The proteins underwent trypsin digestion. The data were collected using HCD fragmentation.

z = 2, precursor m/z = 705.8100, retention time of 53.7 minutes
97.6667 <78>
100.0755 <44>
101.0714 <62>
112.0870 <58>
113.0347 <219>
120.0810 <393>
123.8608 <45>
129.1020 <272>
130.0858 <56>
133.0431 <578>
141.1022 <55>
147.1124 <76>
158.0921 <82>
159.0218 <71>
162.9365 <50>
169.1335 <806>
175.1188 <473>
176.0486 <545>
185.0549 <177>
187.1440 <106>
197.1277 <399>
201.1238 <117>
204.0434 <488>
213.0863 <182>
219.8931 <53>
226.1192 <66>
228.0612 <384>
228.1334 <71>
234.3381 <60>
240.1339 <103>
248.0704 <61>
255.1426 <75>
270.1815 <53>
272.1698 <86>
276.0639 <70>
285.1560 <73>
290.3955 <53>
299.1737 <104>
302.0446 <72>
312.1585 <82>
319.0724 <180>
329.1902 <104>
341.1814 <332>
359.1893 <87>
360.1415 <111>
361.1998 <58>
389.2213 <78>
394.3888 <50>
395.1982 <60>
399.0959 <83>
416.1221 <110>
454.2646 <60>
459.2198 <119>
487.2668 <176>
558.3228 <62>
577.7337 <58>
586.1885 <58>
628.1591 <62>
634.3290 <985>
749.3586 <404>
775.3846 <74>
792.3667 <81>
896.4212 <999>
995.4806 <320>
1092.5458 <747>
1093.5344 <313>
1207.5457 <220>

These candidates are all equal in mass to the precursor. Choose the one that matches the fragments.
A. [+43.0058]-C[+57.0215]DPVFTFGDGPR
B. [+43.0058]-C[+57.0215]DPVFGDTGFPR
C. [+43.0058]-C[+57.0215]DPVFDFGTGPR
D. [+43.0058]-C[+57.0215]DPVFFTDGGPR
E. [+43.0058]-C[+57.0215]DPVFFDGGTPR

Answer: C, [+43.0058]-C[+57.0215]DPVFDFGTGPR.

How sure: 99%
Fragment ions: 112.0870 immonium R-NH3, 120.0810 immonium F, 133.0431 immonium C(cam), 158.0921 y1-NH3, 169.1335 PV-CO internal, 175.1188 y1, 176.0486 a1, 197.1277 PV internal, 204.0434 b1, 213.0863 DP internal, 255.1426 y2-NH3, 272.1698 y2, 319.0724 b2, 329.1902 y3, 416.1221 b3, 459.2198 DPVF internal, 487.2668 y5, 634.3290 y6, 749.3586 y7, 896.4212 y8, 995.4806 y9, 1092.5458 y10